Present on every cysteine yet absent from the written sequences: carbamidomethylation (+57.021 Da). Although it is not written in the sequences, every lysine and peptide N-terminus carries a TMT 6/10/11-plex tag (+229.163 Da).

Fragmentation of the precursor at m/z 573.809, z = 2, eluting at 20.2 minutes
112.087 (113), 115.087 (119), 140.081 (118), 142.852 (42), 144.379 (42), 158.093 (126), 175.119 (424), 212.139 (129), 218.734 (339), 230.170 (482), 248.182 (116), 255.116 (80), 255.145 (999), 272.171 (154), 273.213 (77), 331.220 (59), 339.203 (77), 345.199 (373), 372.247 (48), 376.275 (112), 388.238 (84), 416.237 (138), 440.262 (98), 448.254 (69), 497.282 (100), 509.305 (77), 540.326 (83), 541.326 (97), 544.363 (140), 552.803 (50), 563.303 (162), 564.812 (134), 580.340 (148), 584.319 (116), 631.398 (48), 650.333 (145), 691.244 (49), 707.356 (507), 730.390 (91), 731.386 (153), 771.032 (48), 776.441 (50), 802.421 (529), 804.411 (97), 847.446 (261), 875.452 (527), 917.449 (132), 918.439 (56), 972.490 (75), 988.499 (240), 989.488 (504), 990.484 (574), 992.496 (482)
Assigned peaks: y1 175.12; y2 272.17; y4 440.26; y5 497.28; y6 584.32; y7 731.39; y8 802.42; b1 345.20; b2 416.24; b3 563.30; b4 650.33; b5 707.36; b6 804.41; b7 875.45; b8 972.49; y1-NH3 158.09; y2-NH3 255.15; a2 388.24; prec-H2O++ 564.81; Imm-R-NH3 112.09; cleaved tag 230.17
Likeliest peptide: DAFSGPAPR
Probability: 99%
Mods: only the fixed ones
Intensity explained: 55%
Cleavages seen: 8 of 8
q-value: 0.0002

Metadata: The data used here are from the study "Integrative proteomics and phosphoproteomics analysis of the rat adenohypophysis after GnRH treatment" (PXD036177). The analysed material came from Rattus norvegicus. Conditions of this sample: material: adenohypophysis; multiplexed conditions: negative control and GnRH (gonadorelin) treated. Proteolysis: trypsin. Tandem mass spectra were obtained on Q Exactive HF by means of HCD fragmentation.